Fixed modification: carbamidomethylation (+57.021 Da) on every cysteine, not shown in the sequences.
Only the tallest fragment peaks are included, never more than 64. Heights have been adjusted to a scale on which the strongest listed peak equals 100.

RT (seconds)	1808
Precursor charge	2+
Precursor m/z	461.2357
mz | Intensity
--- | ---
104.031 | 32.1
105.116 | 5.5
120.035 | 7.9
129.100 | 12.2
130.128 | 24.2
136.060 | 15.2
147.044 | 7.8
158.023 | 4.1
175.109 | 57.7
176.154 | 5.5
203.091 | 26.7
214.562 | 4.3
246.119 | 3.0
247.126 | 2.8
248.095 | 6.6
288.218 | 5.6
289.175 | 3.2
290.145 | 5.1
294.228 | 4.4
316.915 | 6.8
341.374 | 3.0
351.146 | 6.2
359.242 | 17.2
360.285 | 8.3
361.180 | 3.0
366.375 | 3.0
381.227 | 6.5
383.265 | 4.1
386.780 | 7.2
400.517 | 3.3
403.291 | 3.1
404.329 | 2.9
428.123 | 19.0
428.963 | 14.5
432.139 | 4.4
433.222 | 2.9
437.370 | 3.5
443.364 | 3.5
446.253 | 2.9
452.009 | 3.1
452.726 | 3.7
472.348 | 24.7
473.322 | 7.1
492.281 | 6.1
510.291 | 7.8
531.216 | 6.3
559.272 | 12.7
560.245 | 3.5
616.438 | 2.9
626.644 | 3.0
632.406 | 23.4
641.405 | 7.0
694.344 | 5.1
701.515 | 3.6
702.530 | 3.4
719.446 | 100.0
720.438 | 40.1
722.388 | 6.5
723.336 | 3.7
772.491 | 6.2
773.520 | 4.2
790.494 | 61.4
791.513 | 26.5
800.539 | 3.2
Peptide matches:
#1 MASCLALR, 60%
Neutral mass: 920.457 Da
Fragment assignments: y3 = 359.242; b4-H2O = 432.139; precursor-NH3^2+ = 452.726

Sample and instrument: Sample conditions: run type: standard. Fragmented using HCD. Material: synthetic peptides.